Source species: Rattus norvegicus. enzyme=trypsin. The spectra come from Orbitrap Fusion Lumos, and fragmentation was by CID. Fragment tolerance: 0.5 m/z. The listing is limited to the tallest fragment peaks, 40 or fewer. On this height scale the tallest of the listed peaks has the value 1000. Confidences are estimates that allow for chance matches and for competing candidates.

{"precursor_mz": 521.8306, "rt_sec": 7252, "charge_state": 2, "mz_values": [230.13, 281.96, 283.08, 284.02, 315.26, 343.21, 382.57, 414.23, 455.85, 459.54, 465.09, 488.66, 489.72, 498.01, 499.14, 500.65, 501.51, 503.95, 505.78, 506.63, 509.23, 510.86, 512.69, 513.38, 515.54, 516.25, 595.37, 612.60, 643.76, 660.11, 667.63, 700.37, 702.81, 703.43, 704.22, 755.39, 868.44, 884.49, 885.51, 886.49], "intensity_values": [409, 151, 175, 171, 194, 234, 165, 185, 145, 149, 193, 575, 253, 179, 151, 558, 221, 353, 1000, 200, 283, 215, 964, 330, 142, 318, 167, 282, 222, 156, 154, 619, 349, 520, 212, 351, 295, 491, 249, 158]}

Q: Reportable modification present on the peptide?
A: Yes. To be listed: a TMT 6/10/11-plex tag on the N-terminus.

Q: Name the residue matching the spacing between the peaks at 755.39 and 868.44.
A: The gap equals 113.05 and corresponds to leucine or isoleucine (L/I), which has a residue mass of 113.08.

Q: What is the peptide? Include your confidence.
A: [TMT6plex]-IALGNGLR (0.98)

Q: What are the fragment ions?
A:
512.69,parent-H2O 2+
700.37,y7
230.13,y4 2+
755.39,b6
516.25,y5
868.44,b7
509.23,b3-H2O
343.21,b1
315.26,a1
414.23,b2

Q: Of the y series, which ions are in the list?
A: y4, y5 and y7.

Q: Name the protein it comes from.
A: Long-chain fatty acid transport protein 2 (Slc27a2, P97524), residues 335 to 342; number of other genes with the same peptide: 1.

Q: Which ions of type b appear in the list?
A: b1, b2, b6 and b7.

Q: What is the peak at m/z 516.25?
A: m/z 516.25 is labelled y5, which refers to the last 5 residues (GNGLR), charge 1+.